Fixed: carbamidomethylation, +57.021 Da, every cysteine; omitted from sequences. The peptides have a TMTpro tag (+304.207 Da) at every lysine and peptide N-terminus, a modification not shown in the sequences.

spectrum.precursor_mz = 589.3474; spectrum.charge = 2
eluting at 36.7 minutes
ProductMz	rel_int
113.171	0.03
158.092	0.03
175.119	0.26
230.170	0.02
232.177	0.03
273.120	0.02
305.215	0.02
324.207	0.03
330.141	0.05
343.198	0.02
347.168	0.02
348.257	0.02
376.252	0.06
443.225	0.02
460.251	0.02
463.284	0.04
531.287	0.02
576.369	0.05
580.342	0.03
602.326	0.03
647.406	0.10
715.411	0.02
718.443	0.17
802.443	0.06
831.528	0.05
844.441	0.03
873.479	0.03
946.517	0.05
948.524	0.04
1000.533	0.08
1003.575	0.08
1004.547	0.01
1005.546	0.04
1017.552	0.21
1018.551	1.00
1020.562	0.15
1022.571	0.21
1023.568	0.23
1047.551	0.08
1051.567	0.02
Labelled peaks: y1 at 175.119, y3 at 347.168, y4 at 460.251, y5 at 531.287, y6 at 602.326, y7 at 715.411, y8 at 802.443, b1 at 376.252, b2 at 463.284, b3 at 576.369, b4 at 647.406, b5 at 718.443, b6 at 831.528, b8 at 1003.575, y1-NH3 at 158.092, y2-NH3 at 273.120, y3-NH3 at 330.141, y4-NH3 at 443.225, a1 at 348.257, precursor-H2O 2+ at 580.342, internal SIAA at 343.198, whole tag at 305.215
Possible peptides:
- ASIAAIGDR (confidence 99%)
Mass error: +1.3 ppm; Matched intensity: 34%; Bonds covered: 7 of 8; Taxon: Mus musculus; Specificity: one end was not made by the enzyme

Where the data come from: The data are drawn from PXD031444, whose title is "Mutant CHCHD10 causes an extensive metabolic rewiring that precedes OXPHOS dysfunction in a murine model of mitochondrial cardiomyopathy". Sample organism: Mus musculus. Sample conditions: material: heart. Digestion was done with trypsin. Precursors were fragmented using HCD; instrument: Orbitrap Fusion Lumos.